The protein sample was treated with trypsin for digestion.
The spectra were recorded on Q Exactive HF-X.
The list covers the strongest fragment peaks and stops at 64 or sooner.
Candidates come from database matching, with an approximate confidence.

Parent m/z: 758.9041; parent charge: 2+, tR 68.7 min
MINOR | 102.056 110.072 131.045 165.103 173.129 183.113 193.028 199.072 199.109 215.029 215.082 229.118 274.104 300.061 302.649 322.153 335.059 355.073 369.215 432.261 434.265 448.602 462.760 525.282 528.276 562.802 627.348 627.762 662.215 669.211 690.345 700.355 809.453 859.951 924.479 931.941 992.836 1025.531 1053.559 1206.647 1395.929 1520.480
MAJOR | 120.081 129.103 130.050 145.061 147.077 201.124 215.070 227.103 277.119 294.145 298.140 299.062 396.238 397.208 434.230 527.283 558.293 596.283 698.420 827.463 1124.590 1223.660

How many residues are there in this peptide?
14 amino acid residues.

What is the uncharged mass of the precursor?
M = (m/z − 1.00728) × 2 = 1515.794 Da.

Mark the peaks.
147.077,y1 +Q
294.145,y2 +F
690.345,y6
201.124,b2 +VT
698.420,b7
827.463,b8 +E
462.760,b9^2 +P
1053.559,b10 +E
527.283,b10^2
1124.590,b11 +A
562.802,b11^2
1223.660,b12 +V
130.050,y1-17
277.119,y2-17
183.113,b2-18
809.453,b8-18
1206.647,b12-17
173.129,a2
199.109,internal EP-28
227.103,internal EP
229.118,internal VE
298.140,internal PEA
397.208,internal PEAV
102.056,E immonium
120.081,F immonium

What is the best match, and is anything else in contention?
VTVKGNVEPEAVFQ [99%]